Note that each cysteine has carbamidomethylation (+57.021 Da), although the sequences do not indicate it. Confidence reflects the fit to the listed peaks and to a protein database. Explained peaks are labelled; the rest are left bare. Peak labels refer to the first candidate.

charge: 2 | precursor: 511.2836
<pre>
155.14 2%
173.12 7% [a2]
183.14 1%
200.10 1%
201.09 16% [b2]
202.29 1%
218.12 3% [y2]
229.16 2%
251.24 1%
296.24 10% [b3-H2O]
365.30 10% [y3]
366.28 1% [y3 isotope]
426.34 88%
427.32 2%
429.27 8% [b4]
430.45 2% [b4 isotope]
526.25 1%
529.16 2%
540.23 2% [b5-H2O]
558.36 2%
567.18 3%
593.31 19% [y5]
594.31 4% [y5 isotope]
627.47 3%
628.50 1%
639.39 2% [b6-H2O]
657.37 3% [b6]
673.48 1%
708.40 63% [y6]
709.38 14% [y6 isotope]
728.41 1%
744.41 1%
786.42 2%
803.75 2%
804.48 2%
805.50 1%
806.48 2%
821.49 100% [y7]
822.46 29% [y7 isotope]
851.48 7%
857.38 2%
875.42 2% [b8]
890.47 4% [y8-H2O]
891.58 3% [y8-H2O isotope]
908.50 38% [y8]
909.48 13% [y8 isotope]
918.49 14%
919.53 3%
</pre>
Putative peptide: LSLDEVFAK (99%)
Elemental formula: C47H76N10O15
Precursor mass error: +3.4 ppm
Bonds covered: 7 of 8
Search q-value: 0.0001
Species: Bdellovibrio bacteriovorus
Observed mass: 1020.553 Da

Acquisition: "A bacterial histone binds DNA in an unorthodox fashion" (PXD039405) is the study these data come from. Experimental condition: organism: Bdellovibrio bacteriovorus; material: cells; extract: sucrose gradient top fraction (soluble cytosolic proteins); method: LTQ Orbitrap Velos, CID, 120 min stepped gradient. Digestion was done with trypsin. The fragmentation method was CID. Fragments were measured at unit resolution, so match them within 0.5 m/z.